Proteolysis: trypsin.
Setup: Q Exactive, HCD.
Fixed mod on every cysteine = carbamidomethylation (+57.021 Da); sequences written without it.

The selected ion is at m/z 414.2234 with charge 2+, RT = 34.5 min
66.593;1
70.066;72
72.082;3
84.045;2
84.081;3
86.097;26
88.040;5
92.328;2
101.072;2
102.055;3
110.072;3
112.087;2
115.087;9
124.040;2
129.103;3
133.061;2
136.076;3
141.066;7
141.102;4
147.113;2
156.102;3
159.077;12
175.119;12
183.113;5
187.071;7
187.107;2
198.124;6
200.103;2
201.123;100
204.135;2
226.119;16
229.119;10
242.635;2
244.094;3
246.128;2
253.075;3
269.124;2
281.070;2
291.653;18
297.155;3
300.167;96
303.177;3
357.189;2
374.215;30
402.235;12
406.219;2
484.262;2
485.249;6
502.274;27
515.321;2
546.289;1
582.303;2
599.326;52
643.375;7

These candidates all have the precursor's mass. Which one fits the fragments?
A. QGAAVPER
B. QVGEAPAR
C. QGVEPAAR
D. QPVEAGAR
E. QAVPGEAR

QPVEAGAR, candidate D.

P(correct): 90%
Explained peaks: 175.119: y1 | 303.177: y3 | 374.215: y4 | 226.119: b2 | 357.189: y4-NH3 | 485.249: y5-H2O | 101.072: a1 | 198.124: a2 | 200.103: int AGA | 70.066: imm(P) | 72.082: imm(V) | 84.045: imm(E-H2O) | 102.055: imm(E) | 112.087: imm(R-NH3)